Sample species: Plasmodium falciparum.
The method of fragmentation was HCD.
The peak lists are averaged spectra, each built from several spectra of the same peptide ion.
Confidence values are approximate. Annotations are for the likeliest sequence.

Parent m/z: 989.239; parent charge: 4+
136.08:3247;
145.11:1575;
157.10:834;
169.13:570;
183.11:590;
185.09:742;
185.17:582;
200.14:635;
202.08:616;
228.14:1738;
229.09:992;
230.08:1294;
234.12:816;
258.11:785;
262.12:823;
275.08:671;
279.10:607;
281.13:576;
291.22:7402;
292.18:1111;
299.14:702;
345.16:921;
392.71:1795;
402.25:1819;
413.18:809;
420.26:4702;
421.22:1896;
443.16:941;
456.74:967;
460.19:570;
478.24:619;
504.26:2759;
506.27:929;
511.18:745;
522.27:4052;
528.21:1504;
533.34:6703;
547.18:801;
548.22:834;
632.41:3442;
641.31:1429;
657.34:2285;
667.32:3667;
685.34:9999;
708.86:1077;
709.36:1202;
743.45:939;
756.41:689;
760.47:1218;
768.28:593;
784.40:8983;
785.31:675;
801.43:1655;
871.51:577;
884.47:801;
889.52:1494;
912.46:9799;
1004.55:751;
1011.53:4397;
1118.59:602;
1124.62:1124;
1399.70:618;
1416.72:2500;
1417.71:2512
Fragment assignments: 685.34 b4; 912.46 b6; 784.40 b5; 291.22 y1; 533.34 y3; 420.26 y2; 1011.53 b7; 522.27 b3; 667.32 b4-H2O; 632.41 y4; 136.08 immonium Y; 504.26 b3-H2O; 1417.71 y11 M+1; 1416.72 y11; 657.34 a4; 421.22 b2; 402.25 y2-H2O; 228.14 VQ internal; 145.11 tag ion; 528.21 PSNND internal; 889.52 y6; 230.08 DN internal; 760.47 y5; 709.36 y11++ M+1; 1124.62 b8; 292.18 b1; 708.86 y11++; 229.09 NN internal; 743.45 y5-NH3; 157.10 PS-CO internal; 262.12 NF internal; 234.12 NF-CO internal; 413.18 PSNN internal; 884.47 a6; 258.11 EQ internal; 1004.55 y7; 185.09 PS internal; 299.14 PSN internal; 756.41 a5; 200.14 VQ-CO internal; 1399.70 y11-NH3; 202.08 SN internal; 279.10 YD internal; 1118.59 y8; 871.51 y6-H2O; 281.13 PSN-H2O internal
Proposed peptide: (itraq4)-FETYVQVIYDGNNFLDNFTLPSNNDEQVLEK(itraq4) - high, 99%
Calculated mass: 3952.9251 Da; Share of listed intensity explained: 87%; Backbone bonds with an ion: 17 of 30; Residues the ladder does not order: Y9-L20, P21-N23